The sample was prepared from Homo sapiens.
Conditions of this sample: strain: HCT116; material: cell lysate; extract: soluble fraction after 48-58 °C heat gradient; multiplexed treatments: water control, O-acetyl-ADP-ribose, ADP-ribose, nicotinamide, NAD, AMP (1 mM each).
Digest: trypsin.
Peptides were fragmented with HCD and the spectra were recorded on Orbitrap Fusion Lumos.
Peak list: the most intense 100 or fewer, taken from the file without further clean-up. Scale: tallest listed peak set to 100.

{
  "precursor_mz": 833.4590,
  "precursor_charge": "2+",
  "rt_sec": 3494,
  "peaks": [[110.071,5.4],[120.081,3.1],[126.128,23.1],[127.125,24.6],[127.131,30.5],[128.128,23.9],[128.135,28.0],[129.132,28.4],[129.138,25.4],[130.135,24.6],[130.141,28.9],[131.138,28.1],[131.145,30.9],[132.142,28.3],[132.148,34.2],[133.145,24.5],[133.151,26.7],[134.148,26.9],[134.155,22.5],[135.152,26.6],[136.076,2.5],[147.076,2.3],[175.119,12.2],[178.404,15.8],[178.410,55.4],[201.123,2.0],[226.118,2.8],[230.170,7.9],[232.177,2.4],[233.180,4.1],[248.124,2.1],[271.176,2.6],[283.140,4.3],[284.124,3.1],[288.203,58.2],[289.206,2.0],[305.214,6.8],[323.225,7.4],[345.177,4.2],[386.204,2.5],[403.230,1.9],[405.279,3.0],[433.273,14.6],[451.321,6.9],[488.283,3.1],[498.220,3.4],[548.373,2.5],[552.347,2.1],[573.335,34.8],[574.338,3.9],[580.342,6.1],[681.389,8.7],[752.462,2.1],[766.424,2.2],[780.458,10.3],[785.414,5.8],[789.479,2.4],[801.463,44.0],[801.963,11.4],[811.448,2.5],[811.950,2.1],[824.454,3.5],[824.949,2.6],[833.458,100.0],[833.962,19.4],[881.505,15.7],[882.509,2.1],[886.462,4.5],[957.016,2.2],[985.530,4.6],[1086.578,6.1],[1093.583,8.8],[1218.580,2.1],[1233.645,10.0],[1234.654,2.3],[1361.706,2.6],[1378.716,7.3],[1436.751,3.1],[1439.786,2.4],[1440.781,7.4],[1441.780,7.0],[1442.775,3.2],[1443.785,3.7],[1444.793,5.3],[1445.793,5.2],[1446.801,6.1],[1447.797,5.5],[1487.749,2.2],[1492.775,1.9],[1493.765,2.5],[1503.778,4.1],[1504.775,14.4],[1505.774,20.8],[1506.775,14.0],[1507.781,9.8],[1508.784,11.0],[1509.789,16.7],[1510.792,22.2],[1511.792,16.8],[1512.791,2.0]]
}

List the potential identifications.
1) (tmtpro)-QFTVTPDGIDLR (confident)

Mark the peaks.
| m/z | ion |
|---|---|
| 175.119 | y_1 |
| 288.203 | y_2 |
| 403.230 | y_3 |
| 573.335 | y_5 |
| 785.414 | y_7 |
| 886.462 | y_8 |
| 985.530 | y_9 |
| 1086.578 | y_10 |
| 1233.645 | y_11 |
| 433.273 | b_1 |
| 580.342 | b_2 |
| 681.389 | b_3 |
| 780.458 | b_4 |
| 881.505 | b_5 |
| 1093.583 | b_7 |
| 1378.716 | b_10 |
| 271.176 | y_2-NH3 |
| 386.204 | y_3-NH3 |
| 405.279 | a_1 |
| 552.347 | a_2 |
| 752.462 | a_4 |
| 824.454 | p-H2O²⁺ |
| 833.458 | p²⁺ |
| 498.220 | int. PDGID |
| 120.081 | Imm-F |
| 305.214 | intact tag |
| 126.128 | reporter |
| 127.125 | reporter |
| 127.131 | reporter |
| 128.128 | reporter |
| 128.135 | reporter |
| 129.132 | reporter |
| 129.138 | reporter |
| 130.135 | reporter |
| 130.141 | reporter |
| 131.138 | reporter |
| 131.145 | reporter |
| 132.142 | reporter |
| 132.148 | reporter |
| 133.145 | reporter |
| 133.151 | reporter |
| 134.148 | reporter |
| 134.155 | reporter |
| 135.152 | reporter |
| 289.206 | y_2+i |
| 574.338 | y_5+i |
| 824.949 | p-H2O²⁺+i |
| 833.962 | p²⁺+i |
| 882.509 | b_5+i |
| 1234.654 | y_11+i |

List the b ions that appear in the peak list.
b1, b2, b3, b4, b5, b7 and b10.